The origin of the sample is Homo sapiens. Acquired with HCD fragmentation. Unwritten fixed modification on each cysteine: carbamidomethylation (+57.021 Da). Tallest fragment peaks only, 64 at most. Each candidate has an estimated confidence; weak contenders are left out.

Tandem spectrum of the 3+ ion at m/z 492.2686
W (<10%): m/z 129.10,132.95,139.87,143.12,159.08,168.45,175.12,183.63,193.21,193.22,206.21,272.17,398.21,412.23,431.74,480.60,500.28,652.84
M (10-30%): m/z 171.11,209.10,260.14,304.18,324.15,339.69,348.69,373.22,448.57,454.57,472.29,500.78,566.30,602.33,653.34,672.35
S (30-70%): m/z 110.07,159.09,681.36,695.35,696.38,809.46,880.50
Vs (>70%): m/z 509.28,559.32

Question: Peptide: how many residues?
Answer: Number of residues: 13.

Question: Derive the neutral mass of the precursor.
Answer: It comes to 1473.784 Da, via (m/z − 1.00728) × 3.

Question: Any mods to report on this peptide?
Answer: No, none to report.

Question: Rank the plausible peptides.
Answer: LGTWHALHSVTPR [high]

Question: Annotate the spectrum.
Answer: 559.32 y5; 509.28 y9++; 110.07 immonium H; 681.36 y12++; 880.50 y8; 696.38 y6; 809.46 y7; 159.09 immonium W; 472.29 y4; 602.33 b11++; 348.69 y6++; 373.22 y3; 339.69 y6-H2O++; 672.35 y12-H2O++; 454.57 y12+++; 209.10 int HA; 653.34 y11++ M+1; 324.15 int WH; 500.78 y9-H2O++ M+1; 171.11 b2; 175.12 y1; 652.84 y11++; 500.28 y9-H2O++; 272.17 y2; 431.74 y8-H2O++; 143.12 a2